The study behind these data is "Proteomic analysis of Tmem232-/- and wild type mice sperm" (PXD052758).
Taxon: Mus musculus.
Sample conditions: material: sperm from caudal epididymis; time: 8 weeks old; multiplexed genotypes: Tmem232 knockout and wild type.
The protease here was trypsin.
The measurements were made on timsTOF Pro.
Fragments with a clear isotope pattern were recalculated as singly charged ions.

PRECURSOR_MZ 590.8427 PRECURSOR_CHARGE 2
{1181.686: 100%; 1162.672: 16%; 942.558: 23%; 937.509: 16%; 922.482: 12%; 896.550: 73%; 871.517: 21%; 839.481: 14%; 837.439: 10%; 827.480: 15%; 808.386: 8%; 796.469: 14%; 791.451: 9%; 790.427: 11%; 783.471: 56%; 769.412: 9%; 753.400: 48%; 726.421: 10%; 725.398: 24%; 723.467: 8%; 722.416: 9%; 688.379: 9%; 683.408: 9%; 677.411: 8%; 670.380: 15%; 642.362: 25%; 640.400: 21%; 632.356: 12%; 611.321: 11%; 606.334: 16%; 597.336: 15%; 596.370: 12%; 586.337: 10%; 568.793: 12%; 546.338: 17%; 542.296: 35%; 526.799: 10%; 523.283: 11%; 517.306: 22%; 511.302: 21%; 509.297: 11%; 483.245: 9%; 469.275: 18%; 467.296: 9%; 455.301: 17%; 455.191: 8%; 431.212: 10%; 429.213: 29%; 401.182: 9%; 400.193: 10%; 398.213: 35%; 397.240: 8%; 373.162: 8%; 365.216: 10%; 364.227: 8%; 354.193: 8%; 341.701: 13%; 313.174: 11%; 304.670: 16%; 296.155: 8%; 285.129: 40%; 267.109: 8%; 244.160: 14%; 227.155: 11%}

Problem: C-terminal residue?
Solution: Residue: lysine (K).

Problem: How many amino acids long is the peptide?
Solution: It has 10 residues.

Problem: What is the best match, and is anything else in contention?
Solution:
  FHLLNQIAPK (99%)

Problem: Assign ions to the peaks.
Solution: 244.160 y2 | 285.129 b2 | 313.174 b5²⁺ | 398.213 b3 | 469.275 b8²⁺ | 511.302 b4 | 517.306 y9²⁺ | 670.380 y6 | 753.400 b6 | 783.471 y7 | 896.550 y8 | 937.509 b8